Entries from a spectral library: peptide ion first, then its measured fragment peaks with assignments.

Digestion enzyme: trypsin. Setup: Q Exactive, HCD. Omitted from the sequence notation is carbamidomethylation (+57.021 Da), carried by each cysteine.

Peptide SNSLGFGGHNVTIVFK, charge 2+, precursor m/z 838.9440
> 120.081 35 (Imm-F)
> 129.102 40 (y1-H2O)
> 130.086 23 (y1-NH3)
> 136.076 8
> 147.113 46 (y1)
> 157.061 9
> 159.092 21
> 173.129 14 (internal SL-CO)
> 180.102 16
> 182.129 8
> 183.113 14 (internal SL-H2O)
> 185.056 9 (b2-NH3)
> 200.139 11
> 201.123 8 (internal SL)
> 202.082 70 (b2)
> 215.139 13 (internal TI)
> 252.109 7 (internal HN)
> 254.077 8
> 258.145 7 (internal SLG)
> 261.126 11
> 271.104 62 (b3-H2O)
> 276.170 13 (y2-H2O)
> 289.114 68 (b3)
> 294.181 100 (y2)
> 297.156 7
> 356.193 9
> 357.177 9
> 384.188 12 (b4-H2O)
> 393.250 38 (y3)
> 441.210 7 (b5-H2O)
> 459.221 10 (b5)
> 465.221 8
> 506.334 11 (y4)
> 536.301 9 (y10++)
> 577.273 8 (b12-H2O++)
> 607.381 16 (y5)
> 609.835 11 (y11++)
> 638.346 22 (y12++)
> 661.341 8
> 669.310 13
> 679.353 9
> 694.888 12 (y13++)
> 738.405 12 (y14++)
> 752.346 8
> 770.358 10
> 778.420 10
> 820.493 14 (y7)
> 857.388 8 (b9)
> 865.435 9
> 883.442 14
> 925.491 9
> 957.553 10 (y8)
> 971.432 12 (b10)
> 982.514 16
> 1014.576 12 (y9)
> 1070.501 15 (b11)
> 1071.597 40 (y10)
> 1153.539 16 (b12-H2O)
> 1171.551 17 (b12)
> 1218.665 18 (y11)
> 1266.625 13 (b13-H2O)
> 1275.687 51 (y12)
> 1284.634 21 (b13)
> 1383.702 22 (b14)
Estimated probability: 99%

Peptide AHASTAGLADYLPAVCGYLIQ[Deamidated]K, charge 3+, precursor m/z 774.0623
> 169.097 31 (internal PA)
> 187.071 5 (internal AD)
> 192.077 3
> 209.103 14 (b2)
> 218.059 3 (internal CG)
> 240.134 3
> 240.170 3
> 249.160 3
> 251.103 9 (internal DY-CO)
> 258.145 10 (y2-H2O)
> 268.165 13 (internal PAV)
> 276.155 10 (y2)
> 279.097 3 (internal DY)
> 280.140 12 (b3)
> 300.155 3 (internal LAD)
> 334.176 5 (internal GYL)
> 341.187 3
> 350.135 4 (internal ADY)
> 353.128 3
> 355.185 14 (b8++)
> 357.177 5 (internal GLAD)
> 367.172 4 (b4)
> 381.123 19 (internal CGY)
> 389.239 8 (y3)
> 390.704 10 (b9++)
> 428.194 6 (internal PAVC)
> 448.217 9 (b10++)
> 450.209 6 (b5-H2O)
> 468.220 5 (b5)
> 485.218 3 (internal PAVCG)
> 494.207 14 (internal CGYL)
> 502.324 9 (y4)
> 521.247 7 (b6-H2O)
> 539.258 13 (b6)
> 575.303 38 (y10++)
> 578.269 4 (b7-H2O)
> 596.279 33 (b7)
> 607.289 8
> 620.285 9
> 648.281 14 (internal PAVCGY)
> 665.388 4 (y5)
> 681.368 7 (a8)
> 709.363 31 (b8)
> 722.408 14 (y6)
> 733.370 7
> 761.365 22
> 780.400 16 (b9)
> 874.449 12
> 877.414 4 (b10-H2O)
> 882.439 28 (y7)
> 895.427 86 (b10)
> 981.508 21 (y8)
> 987.451 4
> 1003.493 6
> 1030.496 11 (a11)
> 1040.479 4 (b11-H2O)
> 1052.545 13 (y9)
> 1058.490 51 (b11)
> 1143.579 3 (a12)
> 1148.612 4
> 1149.598 100 (y10)
> 1153.573 3 (b12-H2O)
> 1171.574 22 (b12)
> 1262.684 4 (y11)
Estimated probability: 99%

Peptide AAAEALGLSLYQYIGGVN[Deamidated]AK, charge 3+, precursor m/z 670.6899
> 143.081 29 (b2)
> 143.118 19 (internal LG-CO)
> 147.113 22 (y1)
> 169.097 13
> 171.113 15 (internal LG)
> 173.128 21
> 175.119 12
> 181.097 13
> 183.149 10
> 185.128 9 (internal AL)
> 185.165 64
> 187.144 23
> 199.180 10
> 200.139 13 (y2-H2O)
> 201.087 27 (internal AE)
> 201.123 20 (y2-NH3)
> 213.160 48
> 214.118 27 (b3)
> 215.139 20
> 218.150 38 (y2)
> 227.102 10
> 228.134 10 (internal IGG)
> 229.118 10
> 240.134 16 (internal GLS-H2O)
> 242.150 9 (internal ALG)
> 243.134 21
> 244.165 14
> 249.159 22 (internal LY-CO)
> 258.145 9 (internal GLS)
> 272.124 32 (internal AAE)
> 277.155 9 (internal LY)
> 283.144 11
> 292.129 34 (internal YQ)
> 310.176 9
> 315.166 15 (y3-H2O)
> 329.145 18 (internal GGVN[Deamidated])
> 333.176 30 (y3)
> 343.161 23 (b4)
> 353.218 13
> 414.199 22 (b5)
> 489.267 23 (y5)
> 527.284 13 (b6)
> 545.304 10
> 546.288 100 (y6)
> 584.303 16 (b7)
> 623.302 20
> 653.328 10
> 659.373 53 (y7)
> 697.388 13 (b8)
> 718.906 10
> 766.409 21 (b9-H2O)
> 784.418 9 (b9)
> 786.361 13
> 822.436 55 (y8)
> 849.487 14
> 879.495 9 (b10-H2O)
> 881.391 15
> 885.435 21
> 933.467 22 (y9-NH3)
> 950.493 19 (y9)
> 980.457 16
> 1014.477 15
> 1113.559 20 (y10)
> 1127.560 26
Estimated probability: 99%